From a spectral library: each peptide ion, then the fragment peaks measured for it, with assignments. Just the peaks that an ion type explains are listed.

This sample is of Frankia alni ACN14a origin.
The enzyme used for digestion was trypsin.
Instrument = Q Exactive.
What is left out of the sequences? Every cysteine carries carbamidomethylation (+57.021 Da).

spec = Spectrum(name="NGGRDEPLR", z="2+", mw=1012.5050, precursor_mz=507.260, peak_mz=[86.097, 87.056, 88.040, 112.087, 158.092, 172.072, 175.119, 385.256, 498.748, 500.220, 514.299, 629.266, 811.407, 839.406], i=[123, 66, 68, 113, 114, 68, 999, 391, 832, 277, 251, 344, 223, 115], ion=["imm L/I", "a1", "imm D", "imm R-NH3", "y1-NH3", "b2", "y1", "y3", "p-NH3 2+", "b5", "y4", "b6", "a8", "b8"])
Match probability: 99%

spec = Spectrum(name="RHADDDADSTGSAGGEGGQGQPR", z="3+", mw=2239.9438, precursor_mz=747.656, peak_mz=[272.172, 448.679, 457.252, 483.186, 492.190, 533.711, 562.221, 605.739, 614.737, 699.358, 710.282, 828.384, 885.414, 896.355, 942.440, 983.376, 1013.476, 1157.533], i=[692, 295, 119, 103, 96, 179, 127, 326, 107, 780, 125, 119, 488, 564, 999, 108, 315, 183], ion=["y2", "b8 2+", "y4", "b9-H2O 2+", "b9 2+", "b10-H2O 2+", "b11-H2O 2+", "b12-H2O 2+", "b12 2+", "y7", "b6", "y8", "y9", "b8", "y10", "b9", "y11", "y13"])
Match probability: 99%

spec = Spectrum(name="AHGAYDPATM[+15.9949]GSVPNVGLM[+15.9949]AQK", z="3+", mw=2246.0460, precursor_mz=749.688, peak_mz=[205.064, 209.103, 212.103, 249.090, 306.113, 311.171, 337.161, 346.208, 433.694, 455.262, 487.262, 493.241, 500.226, 507.210, 544.727, 579.236, 597.246, 599.351, 615.252, 663.348, 698.422, 762.416, 783.342, 866.376, 876.453, 884.386, 909.516, 956.496, 973.514, 1072.578, 1088.451, 1157.461, 1175.481, 1216.634, 1256.547], i=[99, 233, 160, 45, 28, 80, 56, 51, 150, 67, 258, 72, 76, 149, 55, 98, 60, 68, 457, 221, 48, 154, 292, 163, 98, 168, 555, 53, 999, 61, 46, 174, 61, 52, 42], ion=["internal-M[+15.9949]G", "b2", "internal-PN", "internal-TM[+15.9949]", "internal-TM[+15.9949]G", "internal-VPN", "b4", "y3", "b9-H2O 2+", "y9-CH4SO 2+", "y9 2+", "y4", "b5", "b10-H2O 2+", "b11 2+", "b12-H2O 2+", "b6-H2O", "y6-CH4SO", "b6", "y6", "y7-CH4SO", "y7", "b8", "b9-H2O", "y8", "b9", "y9-CH4SO", "y9-NH3", "y9", "y10", "b11", "b12-H2O", "b12", "y12", "b13-H2O"])
Match probability: 99%

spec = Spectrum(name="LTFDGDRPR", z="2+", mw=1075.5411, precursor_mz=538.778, peak_mz=[86.097, 112.087, 120.081, 175.119, 187.144, 197.128, 221.129, 249.124, 254.161, 255.145, 263.102, 272.172, 300.664, 344.197, 358.179, 364.150, 411.250, 423.200, 428.273, 431.712, 435.152, 473.232, 477.236, 482.236, 529.773, 583.295, 600.321, 649.278, 698.322, 715.348, 805.384, 844.409, 845.392, 862.420, 902.435, 946.438, 963.457], i=[352, 83, 206, 140, 243, 49, 64, 33, 49, 23, 32, 209, 999, 32, 36, 36, 48, 24, 244, 182, 46, 23, 38, 266, 173, 100, 104, 39, 138, 46, 64, 42, 152, 68, 22, 72, 35], ion=["imm L/I", "imm R-NH3", "imm F", "y1", "a2", "b2-H2O", "internal-TF-CO", "internal-TF", "y2-H2O", "y2-NH3", "internal-FD", "y2", "y5 2+", "b3-H2O", "y6 2+", "internal-TFD", "y3-NH3", "y7-NH3 2+", "y3", "y7 2+", "internal-FDGD", "y8-H2O 2+", "b4", "y8 2+", "p-H2O 2+", "y5-NH3", "y5", "b6", "y6-NH3", "y6", "b7", "y7-H2O", "y7-NH3", "y7", "b8", "y8-NH3", "y8"])
Match probability: 99%

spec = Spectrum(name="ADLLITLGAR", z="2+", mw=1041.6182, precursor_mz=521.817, peak_mz=[74.061, 86.097, 143.118, 158.093, 159.077, 171.113, 175.119, 187.072, 187.144, 197.129, 199.181, 201.123, 215.139, 227.175, 229.118, 246.156, 272.160, 286.151, 300.155, 303.178, 342.204, 385.245, 399.236, 413.239, 416.261, 500.284, 517.310, 612.385, 613.372, 630.394, 743.478, 856.559], i=[47, 999, 19, 42, 49, 33, 145, 127, 19, 17, 143, 28, 28, 126, 36, 37, 81, 56, 638, 162, 38, 86, 27, 139, 163, 22, 681, 29, 23, 891, 340, 62], ion=["imm T", "imm L/I", "internal-LG-CO", "y1-NH3", "a2", "internal-LG", "y1", "b2", "internal-IT-CO", "internal-IT-H2O", "internal-LL-CO", "internal-DL-CO", "internal-IT", "internal-LL", "internal-DL", "y2", "a3", "y3-NH3", "b3", "y3", "internal-DLL", "a4", "y4-NH3", "b4", "y4", "y5-NH3", "y5", "y6-H2O", "y6-NH3", "y6", "y7", "y8"])
Match probability: 99%

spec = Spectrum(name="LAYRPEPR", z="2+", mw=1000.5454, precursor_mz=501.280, peak_mz=[70.066, 86.097, 102.056, 112.087, 136.076, 157.108, 157.134, 158.092, 175.119, 185.129, 227.102, 254.161, 255.145, 272.172, 492.273, 492.765, 498.267, 504.294, 702.393, 730.389, 800.403], i=[131, 269, 26, 82, 93, 45, 99, 55, 406, 62, 15, 39, 74, 999, 43, 138, 109, 78, 145, 513, 78], ion=["imm P", "imm L/I", "imm E", "imm R-NH3", "imm Y", "y1-H2O", "a2", "y1-NH3", "y1", "b2", "internal-PE", "y2-H2O", "y2-NH3", "y2", "p-H2O 2+", "p-NH3 2+", "y4", "b4", "a6", "b6", "y6-NH3"])
Match probability: 99%